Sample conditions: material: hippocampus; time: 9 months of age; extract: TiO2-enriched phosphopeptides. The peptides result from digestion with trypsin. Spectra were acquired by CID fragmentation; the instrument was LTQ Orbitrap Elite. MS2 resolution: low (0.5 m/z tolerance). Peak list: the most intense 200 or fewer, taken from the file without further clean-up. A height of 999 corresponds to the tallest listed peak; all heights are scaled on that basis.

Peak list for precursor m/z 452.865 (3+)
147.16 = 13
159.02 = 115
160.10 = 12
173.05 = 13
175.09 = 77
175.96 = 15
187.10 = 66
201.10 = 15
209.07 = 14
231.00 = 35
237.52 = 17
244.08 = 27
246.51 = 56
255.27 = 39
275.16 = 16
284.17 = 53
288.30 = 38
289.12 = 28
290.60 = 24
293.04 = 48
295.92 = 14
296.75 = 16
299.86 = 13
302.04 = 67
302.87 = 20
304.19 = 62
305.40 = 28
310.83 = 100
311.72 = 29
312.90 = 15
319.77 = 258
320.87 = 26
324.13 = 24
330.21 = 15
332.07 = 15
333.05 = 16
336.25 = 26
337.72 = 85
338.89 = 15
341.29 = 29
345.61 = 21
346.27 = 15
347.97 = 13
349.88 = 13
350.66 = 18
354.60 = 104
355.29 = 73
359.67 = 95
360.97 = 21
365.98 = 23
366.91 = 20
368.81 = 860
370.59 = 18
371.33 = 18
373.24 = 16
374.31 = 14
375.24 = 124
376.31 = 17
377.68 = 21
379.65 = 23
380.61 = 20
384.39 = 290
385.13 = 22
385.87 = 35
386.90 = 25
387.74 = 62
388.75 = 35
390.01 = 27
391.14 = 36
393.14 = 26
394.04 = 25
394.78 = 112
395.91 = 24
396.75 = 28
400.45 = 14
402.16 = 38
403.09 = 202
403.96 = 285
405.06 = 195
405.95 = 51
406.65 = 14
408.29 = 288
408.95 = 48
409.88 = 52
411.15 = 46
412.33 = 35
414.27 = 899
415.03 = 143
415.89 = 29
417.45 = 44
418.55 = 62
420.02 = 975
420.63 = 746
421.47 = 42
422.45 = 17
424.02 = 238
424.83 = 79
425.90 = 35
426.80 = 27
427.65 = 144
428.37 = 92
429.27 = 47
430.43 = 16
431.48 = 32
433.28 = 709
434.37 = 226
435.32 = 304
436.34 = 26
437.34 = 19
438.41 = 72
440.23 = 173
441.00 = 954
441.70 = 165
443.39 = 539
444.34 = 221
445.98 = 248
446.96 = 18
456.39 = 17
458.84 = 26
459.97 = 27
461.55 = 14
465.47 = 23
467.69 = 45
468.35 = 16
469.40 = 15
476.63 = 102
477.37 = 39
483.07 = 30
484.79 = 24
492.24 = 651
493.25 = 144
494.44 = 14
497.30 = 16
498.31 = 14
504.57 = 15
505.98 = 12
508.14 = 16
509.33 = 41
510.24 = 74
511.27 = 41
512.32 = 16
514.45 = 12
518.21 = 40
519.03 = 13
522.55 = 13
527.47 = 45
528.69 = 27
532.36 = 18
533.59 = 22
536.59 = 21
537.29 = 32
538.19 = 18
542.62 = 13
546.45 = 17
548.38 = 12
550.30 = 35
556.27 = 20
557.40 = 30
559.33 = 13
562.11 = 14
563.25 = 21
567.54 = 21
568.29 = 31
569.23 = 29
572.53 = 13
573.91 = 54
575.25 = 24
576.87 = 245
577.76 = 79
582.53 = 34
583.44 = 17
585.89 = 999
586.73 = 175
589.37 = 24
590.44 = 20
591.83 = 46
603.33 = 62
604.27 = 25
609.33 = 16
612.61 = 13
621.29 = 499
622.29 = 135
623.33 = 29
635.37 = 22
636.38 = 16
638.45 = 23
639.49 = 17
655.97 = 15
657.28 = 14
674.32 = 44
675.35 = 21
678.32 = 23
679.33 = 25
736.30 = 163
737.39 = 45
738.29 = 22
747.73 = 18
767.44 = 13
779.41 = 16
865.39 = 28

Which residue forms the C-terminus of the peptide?
The residue is arginine (R).

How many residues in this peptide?
11 residues long.

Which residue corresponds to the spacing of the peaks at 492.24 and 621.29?
Taking the difference yields 129.05, in agreement with glutamate (E), residue mass 129.04.

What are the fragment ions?
585.89: y9++; 420.02: p-H3PO4+++; 368.81: b6++; 433.28: b7++; 492.24: y4; 621.29: y5; 384.39: b7-H3PO4++; 319.77: b6-H3PO4++; 576.87: y9-H2O++; 736.30: b6; 493.25: y4 13C; 427.65: b8-H3PO4++; 622.29: y5 13C; 159.02: a2; 476.63: b8++; 359.67: b6-H2O++; 175.09: y1; 510.24: b4; 187.10: b2; 737.39: b6 13C; 865.39: b7

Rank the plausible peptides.
SVRS(+79.97)PEESTER
Certainty: fairly confident, 85%
Alternative assignments: S(+79.97)VRSPEESTER, doubtful, 15%
The peaks do not settle the modification site.

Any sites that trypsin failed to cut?
After R3; 1 in total.

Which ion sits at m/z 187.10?
m/z: 187.10 | Ion: b2 | Description: the first 2 residues (SV), charge 1+